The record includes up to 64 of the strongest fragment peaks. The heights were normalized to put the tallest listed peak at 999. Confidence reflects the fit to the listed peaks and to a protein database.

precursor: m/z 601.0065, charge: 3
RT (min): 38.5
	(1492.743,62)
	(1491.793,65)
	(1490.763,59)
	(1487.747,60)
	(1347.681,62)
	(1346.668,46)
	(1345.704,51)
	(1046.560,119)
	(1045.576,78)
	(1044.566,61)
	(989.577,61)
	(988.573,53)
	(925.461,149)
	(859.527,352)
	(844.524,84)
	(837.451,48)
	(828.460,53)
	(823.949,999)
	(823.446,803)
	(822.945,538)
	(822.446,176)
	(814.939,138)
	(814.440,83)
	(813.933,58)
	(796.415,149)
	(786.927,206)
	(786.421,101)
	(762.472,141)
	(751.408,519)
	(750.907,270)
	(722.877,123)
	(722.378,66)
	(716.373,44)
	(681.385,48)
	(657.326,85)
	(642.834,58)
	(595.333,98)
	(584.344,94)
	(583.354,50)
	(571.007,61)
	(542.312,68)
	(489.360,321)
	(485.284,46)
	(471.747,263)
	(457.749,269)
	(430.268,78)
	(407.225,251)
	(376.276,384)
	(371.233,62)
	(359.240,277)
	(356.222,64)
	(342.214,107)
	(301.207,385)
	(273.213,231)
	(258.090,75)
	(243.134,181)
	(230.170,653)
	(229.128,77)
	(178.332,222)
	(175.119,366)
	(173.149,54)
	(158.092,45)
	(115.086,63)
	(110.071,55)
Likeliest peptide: (+229.16)-APSGRDEPC(+57.02)LLK(+229.16) [0.99]
Modified residues: a TMT 6/10/11-plex tag on the N-terminus, carbamidomethylation on C9 and a TMT 6/10/11-plex tag on K12
Calculated monoisotopic mass: 1799.9969 Da
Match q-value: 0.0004
Protein match: Filamin-B (FLNB, O75369)
Protein's organism: Homo sapiens
Neutral mass: 1799.998 Da
Order not fixed by the main ion series: P2-G4, R5-D6, C9-L10
What each peak is: intact tag 230.170, a1 273.213, b1 301.207, y1 376.276, b6^2 407.225, y5^2 430.268, b7^2 471.747, y2 489.360, b4 542.312, parent-NH3^3 595.333, b5-NH3 681.385, y11^2 750.907, y4 762.472, b6-NH3 796.415, y5 859.527, b7-NH3 925.461, y6 988.573, y6 iso1 989.577

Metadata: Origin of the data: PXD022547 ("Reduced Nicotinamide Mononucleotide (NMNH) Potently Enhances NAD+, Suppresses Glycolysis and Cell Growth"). The sample originates from Homo sapiens. Conditions of this sample: material: cultured cells. The protease used was trypsin. Spectra were recorded on Orbitrap Fusion Lumos using HCD fragmentation.